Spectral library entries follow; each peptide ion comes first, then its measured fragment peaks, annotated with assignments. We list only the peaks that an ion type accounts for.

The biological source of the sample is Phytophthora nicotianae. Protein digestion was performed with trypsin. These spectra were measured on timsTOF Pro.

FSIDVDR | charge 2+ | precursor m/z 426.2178
235.108,"3" (b2)
273.118,"1" (y2-NH3)
389.216,"13" (y3)
487.215,"2" (y4-NH3)
504.244,"44" (y4)
599.313,"1" (y5-H2O)
617.327,"69" (y5)
686.349,"9" (y6-H2O)
704.360,"100" (y6)
Confidence: secure, 99%

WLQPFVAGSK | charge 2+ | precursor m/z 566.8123
272.175,"6" (a2)
300.171,"3" (b2)
362.208,"5" (y4)
608.342,"5" (y6)
705.394,"100" (y7)
815.445,"4" (y8-H2O)
816.425,"26" (y8-NH3)
833.454,"41" (y8)
946.535,"25" (y9)
Confidence: secure, 99%

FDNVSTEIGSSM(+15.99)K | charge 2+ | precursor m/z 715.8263
349.146,"4" (a3)
360.121,"2" (b3-NH3)
377.143,"7" (b3)
381.182,"2" (y3)
461.234,"9" (y5-CH4SO)
468.213,"3" (y4)
525.237,"19" (y5)
546.209,"2" (b5-NH3)
563.246,"2" (b5)
638.316,"11" (y6)
664.300,"1" (b6)
703.361,"5" (y7-CH4SO)
749.340,"2" (y7-H2O)
767.358,"31" (y7)
804.412,"12" (y8-CH4SO)
868.405,"34" (y8)
888.414,"8" (b8-H2O)
891.438,"31" (y9-CH4SO)
906.417,"2" (b8)
955.441,"100" (y9)
1036.493,"4" (y10-H2O)
1054.503,"21" (y10)
1283.584,"3" (y12)
1430.648,"84" (p)
Confidence: secure, 99%